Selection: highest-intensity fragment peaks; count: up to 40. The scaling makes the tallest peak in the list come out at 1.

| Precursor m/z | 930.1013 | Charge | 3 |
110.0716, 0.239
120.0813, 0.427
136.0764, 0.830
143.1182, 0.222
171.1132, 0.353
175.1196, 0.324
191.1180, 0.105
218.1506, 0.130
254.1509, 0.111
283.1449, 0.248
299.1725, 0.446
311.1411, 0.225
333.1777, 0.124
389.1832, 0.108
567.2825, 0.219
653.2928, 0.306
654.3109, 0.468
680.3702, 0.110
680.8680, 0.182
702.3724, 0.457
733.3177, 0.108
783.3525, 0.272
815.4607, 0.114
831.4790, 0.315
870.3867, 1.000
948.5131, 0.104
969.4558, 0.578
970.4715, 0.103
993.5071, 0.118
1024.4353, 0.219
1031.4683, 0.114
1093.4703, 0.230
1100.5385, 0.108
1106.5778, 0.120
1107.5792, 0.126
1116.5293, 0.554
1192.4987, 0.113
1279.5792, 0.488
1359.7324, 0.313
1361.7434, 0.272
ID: AVQPYQDQTYQSVYFVSESFSDAK with an M+1 precursor (85%)
Monoisotopic mass: 2786.2712 Da
Backbone bonds with an ion: 11 of 23
Protein: Tyrosine 3-monooxygenase (TH, P07101)
Protein positions: 449-472
Protein's organism: Homo sapiens
Neutral mass: 2787.282 Da (M+1 peak)
Fragment assignments:
y8 870.3867
Y immonium 136.0764
y9 969.4558
y10 1116.5293
y11 1279.5792
y6 654.3109
b3 299.1725
F immonium 120.0813
b2 171.1132
y7 783.3525
internal YF-CO 283.1449
internal YF 311.1411
a2 143.1182
y5 567.2825
y2 218.1506
y3 333.1777
internal QPY 389.1832
internal PYQDQT 733.3177

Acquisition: The sample material stems from Homo sapiens. Precursor fragmentation: HCD.